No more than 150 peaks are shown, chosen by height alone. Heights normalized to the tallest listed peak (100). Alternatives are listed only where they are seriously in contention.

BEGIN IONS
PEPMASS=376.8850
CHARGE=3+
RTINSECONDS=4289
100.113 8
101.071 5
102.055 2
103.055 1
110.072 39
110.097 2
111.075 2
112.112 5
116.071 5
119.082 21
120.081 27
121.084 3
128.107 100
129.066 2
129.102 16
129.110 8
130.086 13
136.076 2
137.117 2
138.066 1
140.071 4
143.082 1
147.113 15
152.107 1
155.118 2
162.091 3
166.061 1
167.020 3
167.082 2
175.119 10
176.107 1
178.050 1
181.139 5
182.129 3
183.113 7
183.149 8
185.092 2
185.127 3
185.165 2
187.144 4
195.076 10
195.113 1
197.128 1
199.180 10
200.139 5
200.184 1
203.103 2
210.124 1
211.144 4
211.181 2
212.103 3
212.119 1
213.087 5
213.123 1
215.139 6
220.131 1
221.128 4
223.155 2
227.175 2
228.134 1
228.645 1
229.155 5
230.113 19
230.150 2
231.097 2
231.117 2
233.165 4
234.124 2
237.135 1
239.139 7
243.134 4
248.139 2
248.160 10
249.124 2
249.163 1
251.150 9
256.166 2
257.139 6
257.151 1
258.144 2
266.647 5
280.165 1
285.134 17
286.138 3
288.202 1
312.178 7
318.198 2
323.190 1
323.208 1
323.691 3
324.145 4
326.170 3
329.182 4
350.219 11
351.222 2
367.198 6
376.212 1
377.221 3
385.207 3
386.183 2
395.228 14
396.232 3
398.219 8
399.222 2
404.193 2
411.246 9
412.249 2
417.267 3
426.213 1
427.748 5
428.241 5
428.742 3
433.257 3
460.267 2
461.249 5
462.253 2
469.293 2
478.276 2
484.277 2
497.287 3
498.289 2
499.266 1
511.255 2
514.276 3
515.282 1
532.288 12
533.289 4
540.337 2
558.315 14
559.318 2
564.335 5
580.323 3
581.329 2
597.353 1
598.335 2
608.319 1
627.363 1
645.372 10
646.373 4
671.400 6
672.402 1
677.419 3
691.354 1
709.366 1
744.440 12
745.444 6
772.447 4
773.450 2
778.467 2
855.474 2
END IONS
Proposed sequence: [+42.0106]-ITQVLHFTK (99%)
Modifications: acetylation on the N-terminus; Molecular formula: C53H85N13O14; Calculated mass: 1127.6339 Da; Error: -0.6 ppm; Matched intensity: 63%; Precursor neutral mass: 1127.633 Da
Annotated peaks:
ion	m/z
imm. Q	101.071
imm. H	110.072
imm. H iso1	111.075
y2-NH3++	116.071
imm. F	120.081
imm. F iso1	121.084
a1	128.107
y1-H2O	129.102
a1 iso1	129.110
y1-NH3	130.086
y1	147.113
QV-CO internal	200.139
TQ-H2O internal	212.103
FT-CO internal	221.128
LH-CO internal	223.155
QV internal	228.134
a2	229.155
TQ internal	230.113
y2-H2O	230.150
TQ internal iso1	231.117
b2-H2O	239.139
y2	248.160
FT internal	249.124
y2 iso1	249.163
LH internal	251.150
HF-CO internal	257.139
b2	257.151
HF-CO internal iso1	258.144
y4++	266.647
HF internal	285.134
HF internal iso1	286.138
y5++	323.190
TQV internal	329.182
VLH internal	350.219
VLH internal iso1	351.222
b3-H2O	367.198
y3-H2O	377.221
b3	385.207
HFT internal	386.183
y3	395.228
y3 iso1	396.232
LHF internal	398.219
LHF internal iso1	399.222
y7-H2O++	427.748
y7-NH3++	428.241
y7-NH3++ iso1	428.742
y8-H2O++	478.276
b4	484.277
VLHF internal	497.287
VLHF internal iso1	498.289
LHFT internal	499.266
y4-H2O	514.276
y4-H2O iso1	515.282
y4	532.288
y4 iso1	533.289
y5-H2O	627.363
y5	645.372
y5 iso1	646.373
y6	744.440
y6 iso1	745.444
y7-NH3	855.474

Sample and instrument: Derived from Homo sapiens. enzyme=trypsin. Fragmented using HCD.